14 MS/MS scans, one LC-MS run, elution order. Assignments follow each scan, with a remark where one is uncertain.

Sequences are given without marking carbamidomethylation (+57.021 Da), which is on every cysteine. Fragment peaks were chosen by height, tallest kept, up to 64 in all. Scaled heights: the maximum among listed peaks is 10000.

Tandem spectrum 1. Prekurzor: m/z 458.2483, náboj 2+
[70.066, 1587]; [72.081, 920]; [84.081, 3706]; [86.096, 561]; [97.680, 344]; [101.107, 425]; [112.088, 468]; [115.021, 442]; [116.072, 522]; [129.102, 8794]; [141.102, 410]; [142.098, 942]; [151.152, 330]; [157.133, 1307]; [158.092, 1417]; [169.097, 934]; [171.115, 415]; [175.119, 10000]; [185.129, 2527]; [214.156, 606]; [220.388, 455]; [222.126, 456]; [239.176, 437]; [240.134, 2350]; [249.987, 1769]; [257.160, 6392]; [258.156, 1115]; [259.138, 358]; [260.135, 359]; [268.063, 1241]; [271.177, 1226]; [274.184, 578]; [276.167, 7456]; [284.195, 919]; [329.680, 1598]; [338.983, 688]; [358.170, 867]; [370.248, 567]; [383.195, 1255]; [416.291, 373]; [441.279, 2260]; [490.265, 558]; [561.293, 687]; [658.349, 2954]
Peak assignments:
  175.119 y1 +R
  276.167 y2 +T
  490.265 y4 +VD
  561.293 y5 +A
  658.349 y6 +P
  329.680 y6 2+
  158.092 y1-NH3
  258.156 y2-H2O
  259.138 y2-NH3
  240.134 b2-H2O
  101.107 a1
  141.102 internal PA-CO
  169.097 internal PA
  171.115 internal AV
  383.195 internal PAVD
  70.066 imm(P)
  72.081 imm(V)
  84.081 imm(K-NH3)
  112.088 imm(R-NH3)
Best hit: KEPAVDTR
Conf.: 0.99

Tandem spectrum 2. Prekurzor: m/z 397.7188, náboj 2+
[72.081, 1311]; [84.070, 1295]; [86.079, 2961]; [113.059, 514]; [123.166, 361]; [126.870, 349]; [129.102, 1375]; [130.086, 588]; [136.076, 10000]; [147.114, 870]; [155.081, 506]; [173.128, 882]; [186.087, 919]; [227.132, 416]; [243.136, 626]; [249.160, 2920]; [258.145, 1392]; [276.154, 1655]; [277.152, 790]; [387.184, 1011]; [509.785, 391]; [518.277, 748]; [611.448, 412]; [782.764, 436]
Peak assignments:
  518.277 y5
  277.152 b2 +IY
  387.184 y4-H2O
  249.160 a2
  136.076 imm(Y)
Best hit: IYITLGD
Conf.: 0.60

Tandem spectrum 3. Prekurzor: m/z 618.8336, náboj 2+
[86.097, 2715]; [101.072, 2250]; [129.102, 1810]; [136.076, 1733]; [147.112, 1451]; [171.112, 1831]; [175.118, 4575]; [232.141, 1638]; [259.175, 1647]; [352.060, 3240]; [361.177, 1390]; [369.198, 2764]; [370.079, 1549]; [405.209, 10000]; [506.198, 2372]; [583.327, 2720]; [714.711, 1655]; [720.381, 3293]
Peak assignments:
  175.118 y1 +R
  232.141 y2 +G
  369.198 y3 +H
  583.327 y5 +TI
  720.381 y6 +H
  171.112 b2 +IG
  86.097 imm(L/I)
  101.072 imm(Q)
Best hit: IGAQFHTIHGR
Conf.: 0.99

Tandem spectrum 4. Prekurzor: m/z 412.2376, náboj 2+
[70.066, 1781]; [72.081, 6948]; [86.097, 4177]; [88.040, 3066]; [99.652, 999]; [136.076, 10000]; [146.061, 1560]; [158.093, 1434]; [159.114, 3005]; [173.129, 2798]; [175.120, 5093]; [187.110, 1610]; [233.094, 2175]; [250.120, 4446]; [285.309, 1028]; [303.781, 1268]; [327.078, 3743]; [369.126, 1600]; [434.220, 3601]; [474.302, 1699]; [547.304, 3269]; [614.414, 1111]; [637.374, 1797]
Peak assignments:
  175.120 y1 +R
  474.302 y4 +SIV
  637.374 y5 +Y
  187.110 b2 +VS
  158.093 y1-NH3
  159.114 a2
  72.081 imm(V)
  86.097 imm(L/I)
  136.076 imm(Y)
Best hit: VSYSIVR
Conf.: 0.85

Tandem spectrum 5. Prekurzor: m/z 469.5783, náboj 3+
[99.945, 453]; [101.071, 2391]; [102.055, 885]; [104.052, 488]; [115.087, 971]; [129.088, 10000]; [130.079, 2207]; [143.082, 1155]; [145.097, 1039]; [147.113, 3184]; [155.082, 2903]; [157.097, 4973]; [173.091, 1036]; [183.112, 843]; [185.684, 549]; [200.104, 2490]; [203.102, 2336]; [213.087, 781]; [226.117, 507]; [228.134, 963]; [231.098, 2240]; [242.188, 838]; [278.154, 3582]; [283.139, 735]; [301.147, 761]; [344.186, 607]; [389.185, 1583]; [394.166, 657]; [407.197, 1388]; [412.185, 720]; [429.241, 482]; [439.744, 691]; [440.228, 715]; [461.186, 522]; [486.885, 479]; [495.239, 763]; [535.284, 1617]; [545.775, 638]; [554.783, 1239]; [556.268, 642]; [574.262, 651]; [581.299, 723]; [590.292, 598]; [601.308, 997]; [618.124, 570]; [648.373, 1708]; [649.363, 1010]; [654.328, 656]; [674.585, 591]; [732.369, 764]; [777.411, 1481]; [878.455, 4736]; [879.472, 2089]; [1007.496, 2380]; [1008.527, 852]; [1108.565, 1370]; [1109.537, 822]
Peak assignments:
  147.113 y1 +K
  278.154 y2 +M
  407.197 y3 +E
  535.284 y4 +K
  648.373 y5 +L
  777.411 y6 +E
  878.455 y7 +T
  439.744 y7 2+
  1007.496 y8 +E
  1108.565 y9 +T
  554.783 y9 2+
  590.292 y10 2+ +A
  654.328 y12 2+ +GA
  157.097 b2 +VG
  228.134 b3 +A
  389.185 y3-H2O
  545.775 y9-H2O 2+
  581.299 y10-H2O 2+
  115.087 internal AA-CO
  143.082 internal AA
  145.097 internal AT-CO
  155.082 internal AT-H2O
  173.091 internal AT
  200.104 internal GAA
  203.102 internal TE-CO
  213.087 internal TE-H2O
  231.098 internal TE
  242.188 internal LK
  461.186 internal TETE
  102.055 imm(E)
  104.052 imm(M)
Best hit: VGAATETELKEMK
Conf.: 0.99

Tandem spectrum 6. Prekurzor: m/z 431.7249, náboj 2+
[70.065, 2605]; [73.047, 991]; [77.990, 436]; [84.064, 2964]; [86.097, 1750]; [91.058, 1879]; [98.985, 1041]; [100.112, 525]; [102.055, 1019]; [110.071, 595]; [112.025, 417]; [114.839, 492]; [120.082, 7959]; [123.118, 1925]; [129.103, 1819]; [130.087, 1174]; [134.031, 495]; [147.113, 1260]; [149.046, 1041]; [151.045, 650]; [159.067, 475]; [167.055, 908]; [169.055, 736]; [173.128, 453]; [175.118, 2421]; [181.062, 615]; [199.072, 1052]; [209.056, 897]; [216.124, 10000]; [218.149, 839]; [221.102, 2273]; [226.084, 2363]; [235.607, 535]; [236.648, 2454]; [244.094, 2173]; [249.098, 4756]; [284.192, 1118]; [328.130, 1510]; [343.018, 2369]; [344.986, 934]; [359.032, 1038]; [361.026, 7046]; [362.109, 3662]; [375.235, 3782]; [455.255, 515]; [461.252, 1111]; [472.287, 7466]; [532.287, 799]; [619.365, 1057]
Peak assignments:
  175.118 y1 +R
  375.235 y3 +SI
  472.287 y4 +P
  236.648 y4 2+
  619.365 y5 +F
  244.094 b2 +EN
  455.255 y4-NH3
  226.084 b2-H2O
  102.055 a1
  70.065 imm(P)
  86.097 imm(L/I)
  120.082 imm(F)
Best hit: ENFPSIR
Conf.: 0.90

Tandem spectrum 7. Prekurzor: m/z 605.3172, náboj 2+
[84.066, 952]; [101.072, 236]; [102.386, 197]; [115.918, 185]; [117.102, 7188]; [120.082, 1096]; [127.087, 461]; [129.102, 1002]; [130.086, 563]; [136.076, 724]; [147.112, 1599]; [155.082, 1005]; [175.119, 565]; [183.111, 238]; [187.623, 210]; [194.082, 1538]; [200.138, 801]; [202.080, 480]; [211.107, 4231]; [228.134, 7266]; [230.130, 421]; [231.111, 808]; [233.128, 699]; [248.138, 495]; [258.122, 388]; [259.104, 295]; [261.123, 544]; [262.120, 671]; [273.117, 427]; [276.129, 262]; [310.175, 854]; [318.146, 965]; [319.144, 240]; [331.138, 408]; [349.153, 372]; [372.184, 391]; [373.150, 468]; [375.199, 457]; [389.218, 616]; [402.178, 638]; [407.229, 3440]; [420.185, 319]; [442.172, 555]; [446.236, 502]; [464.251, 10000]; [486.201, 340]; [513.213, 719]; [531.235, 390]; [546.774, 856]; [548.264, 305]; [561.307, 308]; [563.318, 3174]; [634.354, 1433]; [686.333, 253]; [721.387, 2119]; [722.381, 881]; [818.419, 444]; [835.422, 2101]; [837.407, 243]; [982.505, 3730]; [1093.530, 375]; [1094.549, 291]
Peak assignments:
  147.112 y1 +K
  310.175 y2 +Y
  407.229 y3 +P
  464.251 y4 +G
  563.318 y5 +V
  634.354 y6 +A
  721.387 y7 +S
  835.422 y8 +N
  982.505 y9 +F
  228.134 b2 +VQ
  375.199 b3 +F
  129.102 y1-H2O
  130.086 y1-NH3
  389.218 y3-H2O
  446.236 y4-H2O
  1093.530 y10-NH3
  546.774 y10-H2O 2+
  211.107 b2-NH3
  200.138 a2
  127.087 internal GP-CO
  155.082 internal GP
  202.080 internal NS
  233.128 internal PY-CO
  261.123 internal PY
  262.120 internal FN
  273.117 internal NSA
  318.146 internal GPY
  420.185 internal FNSA
  101.072 imm(Q)
  120.082 imm(F)
  136.076 imm(Y)
Best hit: VQFNSAVGPYK
Conf.: 0.99

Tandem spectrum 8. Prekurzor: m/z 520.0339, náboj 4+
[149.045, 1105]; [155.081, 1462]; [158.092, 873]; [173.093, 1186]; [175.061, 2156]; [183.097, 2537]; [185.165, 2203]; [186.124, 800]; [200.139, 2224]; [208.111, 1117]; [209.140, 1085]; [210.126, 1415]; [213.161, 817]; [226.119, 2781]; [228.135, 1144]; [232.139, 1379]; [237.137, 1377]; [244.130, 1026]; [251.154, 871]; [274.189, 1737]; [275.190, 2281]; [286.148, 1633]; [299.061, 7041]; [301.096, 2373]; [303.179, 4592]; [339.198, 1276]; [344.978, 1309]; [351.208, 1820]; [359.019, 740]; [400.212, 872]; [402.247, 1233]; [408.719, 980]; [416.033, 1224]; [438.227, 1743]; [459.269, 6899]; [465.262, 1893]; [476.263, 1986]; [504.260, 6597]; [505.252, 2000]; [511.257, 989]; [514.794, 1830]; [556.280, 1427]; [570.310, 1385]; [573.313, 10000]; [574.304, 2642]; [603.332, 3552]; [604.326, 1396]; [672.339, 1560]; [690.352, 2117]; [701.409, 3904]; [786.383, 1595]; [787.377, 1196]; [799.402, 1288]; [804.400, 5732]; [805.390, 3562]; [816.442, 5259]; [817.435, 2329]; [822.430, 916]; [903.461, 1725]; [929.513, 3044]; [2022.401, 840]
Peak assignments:
  232.139 y2 +GR
  303.179 y3 +A
  402.247 y4 +V
  459.269 y5 +G
  573.313 y6 +N
  701.409 y7 +K
  351.208 y7 2+
  816.442 y8 +D
  408.719 y8 2+
  929.513 y9 +L
  465.262 y9 2+
  514.794 y10 2+ +V
  158.092 y1-NH3
  286.148 y3-NH3
  556.280 y6-NH3
  799.402 y8-NH3
  400.212 y8-NH3 2+
  570.310 y11-NH3 2+
  504.260 b5-H2O
  603.332 b6-H2O
  690.352 b7-H2O
  804.400 b8-H2O
  805.390 b8-NH3
  903.461 b9-H2O
  173.093 a2
  244.130 a3
  185.165 internal VL-CO
  200.139 internal VQ-CO
  209.140 internal HV-CO
  213.161 internal VL
  228.135 internal VQ
  237.137 internal HV
Best hit: EAAIHVSNVQVLDKNGVAGR
Conf.: 0.90

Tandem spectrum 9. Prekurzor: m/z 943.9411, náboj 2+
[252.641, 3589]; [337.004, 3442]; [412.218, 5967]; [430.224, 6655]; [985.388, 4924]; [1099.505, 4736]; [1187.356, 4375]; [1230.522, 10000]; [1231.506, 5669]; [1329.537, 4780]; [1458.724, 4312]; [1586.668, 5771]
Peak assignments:
  1099.505 y8
  1230.522 y9 +M
  1586.668 y12 +EQV
  430.224 b4
  412.218 b4-H2O
Best hit: TAKEQVMNSYYYAYR
Conf.: 0.90

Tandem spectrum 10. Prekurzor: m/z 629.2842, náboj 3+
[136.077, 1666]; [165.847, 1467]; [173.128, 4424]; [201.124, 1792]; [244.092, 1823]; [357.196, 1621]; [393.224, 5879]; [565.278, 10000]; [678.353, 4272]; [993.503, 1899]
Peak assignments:
  393.224 y3 +AFR
  565.278 y5 +GD
  678.353 y6 +I
  201.124 b2 +SI
  173.128 a2
  244.092 internal GDA
Best hit: SINTACSSSNDAIGDAFR
Conf.: 0.60

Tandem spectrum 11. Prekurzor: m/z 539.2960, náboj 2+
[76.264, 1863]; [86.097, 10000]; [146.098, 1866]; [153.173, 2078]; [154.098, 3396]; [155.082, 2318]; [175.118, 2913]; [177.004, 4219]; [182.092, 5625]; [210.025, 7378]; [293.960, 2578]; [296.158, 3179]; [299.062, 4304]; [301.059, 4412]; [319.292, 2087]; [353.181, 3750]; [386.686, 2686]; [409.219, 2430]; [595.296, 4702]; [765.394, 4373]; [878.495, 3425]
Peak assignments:
  175.118 y1 +R
  409.219 y3 +YA
  595.296 y4 +W
  765.394 y6 +GL
  878.495 y7 +L
  182.092 b2-H2O
  296.158 b3-NH3
  353.181 b4-NH3
  86.097 imm(L/I)
Best hit: QALGLWYAR
Conf.: 0.99

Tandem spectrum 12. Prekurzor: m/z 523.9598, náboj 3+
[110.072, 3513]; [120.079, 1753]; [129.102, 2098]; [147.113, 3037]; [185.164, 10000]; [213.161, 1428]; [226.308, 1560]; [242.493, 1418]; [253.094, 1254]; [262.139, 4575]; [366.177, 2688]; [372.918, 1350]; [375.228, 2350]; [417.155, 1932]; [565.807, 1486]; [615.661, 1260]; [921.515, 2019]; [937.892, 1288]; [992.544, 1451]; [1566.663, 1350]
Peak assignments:
  147.113 y1 +K
  262.139 y2 +D
  375.228 y3 +L
  921.515 y8
  992.544 y9 +A
  213.161 b2 +IV
  129.102 y1-H2O
  185.164 a2
  253.094 internal DH
  366.177 internal LDH
  110.072 imm(H)
  120.079 imm(F)
Best hit: IVLDHAFGQTILDK
Conf.: 0.90

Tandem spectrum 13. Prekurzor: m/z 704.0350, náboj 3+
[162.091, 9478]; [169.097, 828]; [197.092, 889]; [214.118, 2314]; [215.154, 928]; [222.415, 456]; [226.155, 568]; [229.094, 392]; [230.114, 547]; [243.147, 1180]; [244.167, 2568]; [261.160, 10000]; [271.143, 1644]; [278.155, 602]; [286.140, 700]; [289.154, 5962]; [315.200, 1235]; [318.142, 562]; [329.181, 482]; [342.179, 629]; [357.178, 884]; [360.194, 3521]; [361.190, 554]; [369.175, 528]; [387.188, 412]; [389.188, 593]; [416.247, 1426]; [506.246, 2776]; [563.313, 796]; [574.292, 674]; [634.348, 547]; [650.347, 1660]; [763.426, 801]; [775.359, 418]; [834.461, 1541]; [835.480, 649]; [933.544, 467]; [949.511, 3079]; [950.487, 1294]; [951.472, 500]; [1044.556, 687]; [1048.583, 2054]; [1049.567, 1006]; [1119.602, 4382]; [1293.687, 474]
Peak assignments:
  278.155 y2 +MK
  506.246 y4 +PM
  634.348 y5 +K
  933.544 y8 +SVL
  1293.687 y11 +MTQ
  214.118 b2 +VN
  1044.556 y9-NH3
  197.092 b2-NH3
Best hit: VNLTGAFNMTQSVLKPMMK
Conf.: 0.90

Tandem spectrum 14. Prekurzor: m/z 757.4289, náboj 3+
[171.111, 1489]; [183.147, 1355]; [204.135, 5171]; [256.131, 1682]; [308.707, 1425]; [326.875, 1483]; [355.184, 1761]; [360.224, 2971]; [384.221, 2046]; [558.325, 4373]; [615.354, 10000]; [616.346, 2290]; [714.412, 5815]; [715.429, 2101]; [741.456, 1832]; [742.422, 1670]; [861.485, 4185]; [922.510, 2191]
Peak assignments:
  204.135 y2 +GK
  360.224 y4 +GV
  558.325 y6 +PT
  615.354 y7 +G
  714.412 y8 +V
  861.485 y9 +F
  171.111 internal GL
  256.131 internal GTP
Best hit: VGLGTPNRPIGSFLFVGPTGVGK
Conf.: 0.90

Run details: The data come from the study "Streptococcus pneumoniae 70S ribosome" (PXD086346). The sample was sourced from Streptococcus pneumoniae TIGR4. The study checks for ribosomal protein bL27 and its N-terminal processing in purified 70S ribosomes of Streptococcus pneumoniae. Ribosomes from wild-type TIGR4 are compared with those from a TIGR4 mutant lacking the Prp protease, one run each. Sample conditions: strain: TIGR4; material: purified 70S ribosome; extract: in-gel trypsin digest, three gel slices. Enzyme used for proteolysis: trypsin. Spectrometer: Q Exactive HF.